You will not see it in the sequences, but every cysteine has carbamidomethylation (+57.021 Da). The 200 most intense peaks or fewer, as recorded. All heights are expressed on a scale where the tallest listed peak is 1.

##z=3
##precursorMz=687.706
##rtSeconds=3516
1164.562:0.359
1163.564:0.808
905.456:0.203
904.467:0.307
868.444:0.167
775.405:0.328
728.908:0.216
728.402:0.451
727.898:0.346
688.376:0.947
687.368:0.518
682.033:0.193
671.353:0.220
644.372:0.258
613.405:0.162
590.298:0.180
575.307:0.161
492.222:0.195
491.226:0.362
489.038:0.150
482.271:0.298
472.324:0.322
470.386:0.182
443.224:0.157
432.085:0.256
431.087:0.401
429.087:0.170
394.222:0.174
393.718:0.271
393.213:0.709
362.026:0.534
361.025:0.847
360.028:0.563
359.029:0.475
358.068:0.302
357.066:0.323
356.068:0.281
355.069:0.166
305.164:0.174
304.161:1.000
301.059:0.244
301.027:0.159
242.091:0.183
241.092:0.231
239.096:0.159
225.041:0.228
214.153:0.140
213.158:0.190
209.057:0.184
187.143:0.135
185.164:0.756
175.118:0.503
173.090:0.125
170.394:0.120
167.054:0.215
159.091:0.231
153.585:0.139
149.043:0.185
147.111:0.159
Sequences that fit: {"QLEHVIGLTAVDPIRDER": "90%"}
PTMs: none | Chemical formula: C89H149N27O29 | Calculated mass: 2060.1015 Da | Share of listed intensity explained: 27% | Source protein: S-transferase (yqjG, A0A0K2GH94) | Protein positions: 65-82 | Protein's organism: Nitrospira moscoviensis | Neutral mass: 2060.096 Da | Order taken from the database: Q1-V5, G7-D12, P13-D16
Matched peaks:
y1: 175.118
a2: 214.153
y2: 304.161
y2 M+1: 305.164
y6^2: 393.213
y6^2 M+1: 393.718
y6^2 M+2: 394.222
int DPIR: 482.271
b4-NH3: 491.226
y12^2: 671.353
p-NH3^3: 682.033
y13^2: 727.898
y13^2 M+1: 728.402
y13^2 M+2: 728.908

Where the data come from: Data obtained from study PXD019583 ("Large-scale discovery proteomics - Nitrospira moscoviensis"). The specimen is from Nitrospira moscoviensis. Sample details: run type: fraction series; strain: M-1; genome: NZ_CP011801.1; material: cells; medium: NOB mineral salts medium with nitrite; setting: membrane bioreactor, steady state; extract: soluble protein fraction, high pH reversed-phase fractionated; fraction: high pH fraction 8. Peptides were generated by digestion with trypsin. The mass spectrometer used for acquisition was Q Exactive.